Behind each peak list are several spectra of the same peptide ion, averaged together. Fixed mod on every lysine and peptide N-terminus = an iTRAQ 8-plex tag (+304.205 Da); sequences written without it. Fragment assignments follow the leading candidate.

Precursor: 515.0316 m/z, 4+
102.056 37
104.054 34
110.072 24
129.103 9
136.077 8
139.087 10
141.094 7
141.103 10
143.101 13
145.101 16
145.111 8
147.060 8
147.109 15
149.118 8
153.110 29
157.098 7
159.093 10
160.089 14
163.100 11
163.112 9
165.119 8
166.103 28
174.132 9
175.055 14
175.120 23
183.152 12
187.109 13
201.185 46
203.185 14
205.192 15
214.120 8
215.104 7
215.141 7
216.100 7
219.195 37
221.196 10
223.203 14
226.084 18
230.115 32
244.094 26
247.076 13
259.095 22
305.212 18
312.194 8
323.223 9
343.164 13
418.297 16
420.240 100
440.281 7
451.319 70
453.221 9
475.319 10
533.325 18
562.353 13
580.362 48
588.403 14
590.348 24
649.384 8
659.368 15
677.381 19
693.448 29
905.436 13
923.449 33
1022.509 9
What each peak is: 451.319 y_1 +K, 580.362 y_2 +E, 693.448 y_3 +I, 420.240 b_1 +D, 533.325 b_2 +L, 590.348 b_3 +G, 677.381 b_4 +S, 923.449 b_6 +MD, 1022.509 b_7 +V, 659.368 b_4-18, 905.436 b_6-18, 562.353 a_3, 649.384 a_4, 343.164 int. VNE, 102.056 imm. E, 104.054 imm. M, 305.212 whole tag
Shortlist: {"DLGSMDVNEVIEK": 0.99}
Elemental formula: C74[13C]14H149N21[15N]2O30S | Theoretical neutral mass: 2056.0972 Da | Intensity explained: 43% | Bonds covered: 9 of 12 | Protein match: Threonine--tRNA ligase (thrS, P0A8M3) | Stretches of unproven order: M5-D6, N8-V10

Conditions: The sample was taken from Escherichia coli. Fragmentation | HCD.